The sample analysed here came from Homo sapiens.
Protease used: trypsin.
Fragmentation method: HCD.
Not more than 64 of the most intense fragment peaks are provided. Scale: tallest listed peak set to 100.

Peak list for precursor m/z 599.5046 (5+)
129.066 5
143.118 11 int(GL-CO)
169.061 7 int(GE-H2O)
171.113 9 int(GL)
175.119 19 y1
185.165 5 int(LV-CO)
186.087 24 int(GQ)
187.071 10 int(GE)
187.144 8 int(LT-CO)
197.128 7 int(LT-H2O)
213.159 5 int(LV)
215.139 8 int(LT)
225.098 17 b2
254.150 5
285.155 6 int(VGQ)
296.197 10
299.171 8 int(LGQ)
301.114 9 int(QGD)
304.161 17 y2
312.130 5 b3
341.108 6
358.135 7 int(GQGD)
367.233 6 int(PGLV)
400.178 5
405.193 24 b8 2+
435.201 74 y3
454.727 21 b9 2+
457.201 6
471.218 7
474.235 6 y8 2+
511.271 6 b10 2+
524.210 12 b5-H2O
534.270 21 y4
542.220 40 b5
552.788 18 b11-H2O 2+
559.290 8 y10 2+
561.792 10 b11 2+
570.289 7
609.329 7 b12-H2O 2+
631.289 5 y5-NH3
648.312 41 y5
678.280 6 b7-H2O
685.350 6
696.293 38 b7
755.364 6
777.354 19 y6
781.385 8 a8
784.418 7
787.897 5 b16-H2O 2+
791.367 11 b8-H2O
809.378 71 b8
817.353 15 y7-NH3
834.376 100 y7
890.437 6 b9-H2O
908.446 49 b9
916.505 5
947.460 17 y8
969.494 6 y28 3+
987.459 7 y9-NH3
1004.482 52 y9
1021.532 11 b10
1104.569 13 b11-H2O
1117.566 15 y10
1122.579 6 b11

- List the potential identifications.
  SHSTEPGLVLTLGQGDVGQLGLGENVMER
Assignment confidence: 0.99

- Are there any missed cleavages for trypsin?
  None.

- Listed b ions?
  b2, b3, b5, b7, b8, b9, b10 and b11.